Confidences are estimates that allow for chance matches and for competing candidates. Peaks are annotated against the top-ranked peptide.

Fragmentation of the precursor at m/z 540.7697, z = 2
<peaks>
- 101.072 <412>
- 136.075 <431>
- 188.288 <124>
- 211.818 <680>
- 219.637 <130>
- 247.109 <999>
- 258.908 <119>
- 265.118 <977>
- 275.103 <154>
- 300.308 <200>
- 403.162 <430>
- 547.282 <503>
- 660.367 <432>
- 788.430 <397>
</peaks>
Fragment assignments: 265.118 is a2, 547.282 is y4, 660.367 is y5, 136.075 is Y immonium, 403.162 is b3-18, 101.072 is Q immonium, 788.430 is y6, 275.103 is b2-18
Best hit: EYQIERDK
Conf.: highly likely
Mods: none
Formula: C46H73N13O17
Calculated mass: 1079.5247 Da
Mass error: +0.1 ppm
Taxon: Bacillus subtilis

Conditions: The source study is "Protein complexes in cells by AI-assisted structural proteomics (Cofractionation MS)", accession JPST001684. The sample comes from Bacillus subtilis subsp. subtilis str. 168. Recorded for this sample: strain: 168. The proteins had been digested by trypsin. Acquisition instrument: Q Exactive.